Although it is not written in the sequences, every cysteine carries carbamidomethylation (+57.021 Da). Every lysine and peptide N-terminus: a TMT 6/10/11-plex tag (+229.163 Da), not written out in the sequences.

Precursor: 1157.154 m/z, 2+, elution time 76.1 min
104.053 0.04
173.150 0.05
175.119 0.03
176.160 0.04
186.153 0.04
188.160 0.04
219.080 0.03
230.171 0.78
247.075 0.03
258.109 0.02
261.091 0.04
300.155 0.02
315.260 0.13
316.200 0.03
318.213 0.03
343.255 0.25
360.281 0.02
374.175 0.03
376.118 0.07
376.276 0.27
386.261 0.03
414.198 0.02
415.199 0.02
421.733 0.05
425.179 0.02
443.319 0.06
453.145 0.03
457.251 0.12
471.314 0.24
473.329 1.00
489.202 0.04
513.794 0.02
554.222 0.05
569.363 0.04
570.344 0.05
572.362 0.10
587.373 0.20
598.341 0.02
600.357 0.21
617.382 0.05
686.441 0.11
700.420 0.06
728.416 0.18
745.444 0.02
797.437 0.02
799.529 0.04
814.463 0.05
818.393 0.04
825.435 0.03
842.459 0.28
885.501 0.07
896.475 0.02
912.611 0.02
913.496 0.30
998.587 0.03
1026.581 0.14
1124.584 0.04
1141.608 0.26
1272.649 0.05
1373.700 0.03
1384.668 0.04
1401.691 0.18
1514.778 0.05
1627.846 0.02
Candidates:
1. LQEQNAIDMEIIVNPK (prob. 99%)
Molecular formula: C96[13C]8H175N23[15N]2O31S | Theoretical neutral mass: 2312.2816 Da | Organism: Mus musculus | Order not fixed by the main ion series: none
Matched peaks: y1 +K 376.276, y2 +P 473.329, y3 +N 587.373, y4 +V 686.441, y5 +I 799.529, y6 +I 912.611, b1 +L 343.255, b2 +Q 471.314, b3 +E 600.357, b4 +Q 728.416, b5 +N 842.459, b6 +A 913.496, b7 +I 1026.581, b8 +D 1141.608, b9 +M 1272.649, b10 +E 1401.691, b11 +I 1514.778, b12 +I 1627.846, y3-H2O 569.363, y3-NH3 570.344, b5-NH3 825.435, b6-NH3 896.475, b8-NH3 1124.584, b10-NH3 1384.668, a1 315.260, a2 443.319, a3 572.362, a4 700.420, a5 814.463, a6 885.501, a7 998.587, a10 1373.700, int DM-CO 219.080, int DM 247.075, int QE 258.109, int ME 261.091, int AID 300.155, int MEI 374.175, int DME 376.118, int NAID 414.198, int IDME 489.202, M immonium 104.053, cleaved tag 230.171

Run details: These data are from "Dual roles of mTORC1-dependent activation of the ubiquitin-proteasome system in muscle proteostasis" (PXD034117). In terms of species, the sample is from Mus musculus. The sample: material: skeletal muscle. Proteolysis: trypsin. Analysis was carried out on Q Exactive HF.